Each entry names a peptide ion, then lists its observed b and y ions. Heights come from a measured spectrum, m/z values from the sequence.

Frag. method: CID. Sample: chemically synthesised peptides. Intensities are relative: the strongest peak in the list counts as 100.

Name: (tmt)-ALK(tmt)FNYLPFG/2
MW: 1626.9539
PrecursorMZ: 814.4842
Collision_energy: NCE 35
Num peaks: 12
320.1605 7 y3
433.2445 1 y4
516.8339 10 b5++
598.3656 59 b6++
654.9077 100 b7++
703.4340 4 b8++
771.5493 2 b3
776.9683 7 b9++
918.6177 1 b4
1032.6606 2 b5
1195.7240 6 b6
1308.8080 24 b7

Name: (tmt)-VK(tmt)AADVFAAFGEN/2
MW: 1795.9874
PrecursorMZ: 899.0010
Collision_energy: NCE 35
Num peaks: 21
329.2386 1 b1
466.1932 2 y4
521.8367 12 b6++
537.2303 1 y5
595.3709 18 b7++
630.8895 60 b8++
666.4080 100 b9++
686.4965 3 b2
739.9422 28 b10++
755.3359 1 y7
757.5336 2 b3
768.4529 27 b11++
828.5707 3 b4
832.9742 54 b12++
854.4043 2 y8
943.5977 16 b5
1042.6661 10 b6
1189.7345 10 b7
1260.7716 12 b8
1331.8087 13 b9
1478.8772 1 b10

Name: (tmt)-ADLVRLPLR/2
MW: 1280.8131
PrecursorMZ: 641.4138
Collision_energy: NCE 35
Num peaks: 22
288.2030 1 y2
301.2073 9 b1
377.2583 1 y6++
385.2558 16 y3
392.7476 7 b5++
416.2343 100 b2
433.8004 60 y7++
449.2896 5 b6++
491.3138 9 y8++
497.8160 3 b7++
498.3398 21 y4
529.3184 8 b3
554.3580 28 b8++
628.3867 9 b4
654.4410 4 y5
753.5094 4 y6
784.4879 16 b5
866.5934 58 y7
897.5719 14 b6
981.6204 3 y8
994.6247 2 b7
1107.7087 39 b8

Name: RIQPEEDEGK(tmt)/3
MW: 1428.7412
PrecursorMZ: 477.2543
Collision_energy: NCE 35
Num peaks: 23
217.1522 2 y2++
248.1555 2 b4++
270.1924 2 b2
281.6735 6 y3++
312.6768 4 b5++
339.1870 10 y4++
376.2757 22 y1
377.1981 10 b6++
398.2510 88 b3
403.7083 6 y5++
433.2972 100 y2
434.7116 30 b7++
468.2296 10 y6++
499.2329 68 b8++
516.7560 54 y7++
527.7437 24 b9++
562.3398 8 y3
580.7853 2 y8++
624.3464 12 b5
637.3273 6 y9++
677.3668 4 y4
753.3890 12 b6
868.4159 8 b7

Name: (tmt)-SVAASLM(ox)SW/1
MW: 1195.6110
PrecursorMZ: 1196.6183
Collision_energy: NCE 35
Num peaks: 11
416.2707 51 b2
439.1646 2 y3
487.3078 75 b3
558.3448 95 b4
645.3769 91 b5
710.3178 2 y6
758.4610 100 b6
781.3549 5 y7
880.4233 40 y8
905.4964 72 b7
992.5284 54 b8

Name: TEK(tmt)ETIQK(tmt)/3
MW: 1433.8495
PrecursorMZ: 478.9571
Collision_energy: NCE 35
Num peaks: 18
231.0975 4 b2
252.6708 5 y2++
294.6814 7 b3++
309.2128 10 y3++
359.2027 9 b4++
376.2757 33 y1
409.7265 15 b5++
424.2580 3 y5++
466.2685 39 b6++
504.3343 100 y2
530.2978 10 b7++
588.3555 12 b3
602.8869 14 y6++
617.4184 27 y3
717.3980 12 b4
718.4661 8 y4
818.4457 9 b5
931.5298 3 b6

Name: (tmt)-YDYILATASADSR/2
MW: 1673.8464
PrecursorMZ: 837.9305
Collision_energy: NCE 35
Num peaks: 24
262.1510 54 y2
377.1779 3 y3
393.2336 11 b1
448.2150 2 y4
508.2605 100 b2
535.2471 8 y5
606.2842 11 y6
641.8173 2 y12++
671.3238 38 b3
707.3318 21 y7
778.3690 31 y8
784.4079 60 b4
891.4531 38 y9
897.4919 49 b5
968.5291 42 b6
1004.5371 21 y10
1069.5768 19 b7
1140.6139 10 b8
1167.6005 91 y11
1227.6459 8 b9
1282.6273 22 y12
1298.6830 2 b10
1413.7100 100 b11
1500.7419 6 b12

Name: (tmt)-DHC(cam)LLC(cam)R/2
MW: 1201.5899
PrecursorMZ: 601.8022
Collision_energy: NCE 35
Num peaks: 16
175.1190 5 y1
335.1496 5 y2
345.1971 64 b1
378.1890 14 b4++
429.7073 5 y6++
434.7310 9 b5++
448.2337 6 y3
482.2561 11 b2
514.7464 10 b6++
561.3177 9 y4
642.2867 8 b3
721.3484 13 y5
755.3708 13 b4
858.4073 100 y6
868.4548 27 b5
1028.4855 13 b6